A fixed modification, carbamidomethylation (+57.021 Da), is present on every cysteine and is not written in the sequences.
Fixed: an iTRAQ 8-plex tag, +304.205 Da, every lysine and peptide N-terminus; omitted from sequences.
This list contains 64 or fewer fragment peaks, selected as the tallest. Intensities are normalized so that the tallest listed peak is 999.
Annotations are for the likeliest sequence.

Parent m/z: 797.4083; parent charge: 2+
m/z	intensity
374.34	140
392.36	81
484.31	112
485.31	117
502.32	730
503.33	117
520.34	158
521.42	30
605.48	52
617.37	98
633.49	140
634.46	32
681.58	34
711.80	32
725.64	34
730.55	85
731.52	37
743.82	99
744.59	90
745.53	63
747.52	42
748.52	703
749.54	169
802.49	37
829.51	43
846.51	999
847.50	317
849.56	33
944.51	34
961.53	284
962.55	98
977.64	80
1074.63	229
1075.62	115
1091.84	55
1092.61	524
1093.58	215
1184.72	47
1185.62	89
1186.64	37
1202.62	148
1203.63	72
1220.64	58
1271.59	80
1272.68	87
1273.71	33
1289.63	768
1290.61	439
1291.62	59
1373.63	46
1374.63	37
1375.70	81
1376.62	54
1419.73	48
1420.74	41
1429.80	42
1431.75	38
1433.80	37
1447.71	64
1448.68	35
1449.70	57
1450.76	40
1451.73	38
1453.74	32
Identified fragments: y3 = 374.34, y4 = 502.32, y5 = 617.37, y7 = 846.51, y8 = 961.53, y9 = 1074.63, y10 = 1202.62, b1 = 392.36, b2 = 520.34, b3 = 633.49, b4 = 748.52, b5 = 849.56, b6 = 977.64, b7 = 1092.61, b8 = 1220.64, b10 = 1419.73, y4-18 = 484.31, y4-17 = 485.31, y7-17 = 829.51, y8-17 = 944.51, y10-18 = 1184.72, y10-17 = 1185.62, b4-18 = 730.55, a3 = 605.48, b2 M+1 = 521.42, b3 M+1 = 634.46, b4 M+1 = 749.54, y7 M+1 = 847.50, y8 M+1 = 962.55, b7 M+1 = 1093.58, y10-17 M+1 = 1186.64, b10 M+1 = 1420.74
Match: SQLDTQDQAQR, almost certain
Chemical formula: C57[13C]7H108N21[15N]O25
Calculated mass: 1592.8061 Da
Precursor neutral mass: 1592.802 Da
Order taken from the database: A9-Q10

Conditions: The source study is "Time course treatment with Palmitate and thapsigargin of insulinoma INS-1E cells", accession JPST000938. The sample material stems from Rattus rattus. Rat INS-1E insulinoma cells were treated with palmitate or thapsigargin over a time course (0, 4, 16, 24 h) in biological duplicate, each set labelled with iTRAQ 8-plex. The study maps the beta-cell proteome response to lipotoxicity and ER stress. Recorded for this sample: material: INS-1E insulinoma cells; strain: INS-1E. Digestion protease: trypsin. Which instrument and fragmentation? LTQ Orbitrap Velos and CID. Fragment tolerance: 0.5 m/z.